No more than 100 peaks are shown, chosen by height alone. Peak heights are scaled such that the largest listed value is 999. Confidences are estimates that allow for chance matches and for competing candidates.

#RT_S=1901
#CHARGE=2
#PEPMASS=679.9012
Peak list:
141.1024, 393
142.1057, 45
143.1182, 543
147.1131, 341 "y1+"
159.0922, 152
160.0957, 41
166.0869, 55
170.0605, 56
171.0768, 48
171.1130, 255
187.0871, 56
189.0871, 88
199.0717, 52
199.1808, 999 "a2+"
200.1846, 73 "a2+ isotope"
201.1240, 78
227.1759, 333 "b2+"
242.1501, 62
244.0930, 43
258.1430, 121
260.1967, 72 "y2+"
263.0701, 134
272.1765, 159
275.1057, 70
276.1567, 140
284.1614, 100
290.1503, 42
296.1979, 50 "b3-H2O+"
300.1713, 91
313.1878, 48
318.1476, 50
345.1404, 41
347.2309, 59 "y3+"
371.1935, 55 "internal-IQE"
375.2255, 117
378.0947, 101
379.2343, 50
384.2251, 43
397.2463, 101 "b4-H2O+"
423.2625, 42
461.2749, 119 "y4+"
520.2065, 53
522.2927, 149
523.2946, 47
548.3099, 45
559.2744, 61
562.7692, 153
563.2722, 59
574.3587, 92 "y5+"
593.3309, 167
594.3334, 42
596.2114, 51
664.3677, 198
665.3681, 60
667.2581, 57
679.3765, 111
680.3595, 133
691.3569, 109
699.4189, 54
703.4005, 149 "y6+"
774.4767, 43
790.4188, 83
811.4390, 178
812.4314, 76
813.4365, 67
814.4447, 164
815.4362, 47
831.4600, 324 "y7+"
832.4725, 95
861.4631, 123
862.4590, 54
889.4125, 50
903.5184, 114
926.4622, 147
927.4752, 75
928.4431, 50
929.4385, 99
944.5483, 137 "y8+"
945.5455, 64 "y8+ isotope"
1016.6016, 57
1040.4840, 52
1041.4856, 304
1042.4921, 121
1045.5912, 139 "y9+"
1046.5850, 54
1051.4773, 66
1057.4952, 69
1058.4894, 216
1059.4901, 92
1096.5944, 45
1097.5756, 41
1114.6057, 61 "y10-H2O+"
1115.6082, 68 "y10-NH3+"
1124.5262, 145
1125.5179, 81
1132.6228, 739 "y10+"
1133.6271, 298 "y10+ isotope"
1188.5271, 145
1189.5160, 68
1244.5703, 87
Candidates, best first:
- LISTIQELNSIK 0.99
Mods: none | Chemical formula: C60H107N15O20 | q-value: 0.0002 | Neutral mass: 1357.788 Da | Order not fixed by the main ion series: none

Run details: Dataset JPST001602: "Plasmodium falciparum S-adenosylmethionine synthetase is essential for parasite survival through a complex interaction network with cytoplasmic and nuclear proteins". Sample details: organism: Plasmodium falciparum; strain: NF54; extract: streptavidin pull-down of biotinylated proteins; method: nanoLC-MS/MS Orbitrap Exploris 480 DDA positive mode. Digested with trypsin. Precursor fragmentation: HCD.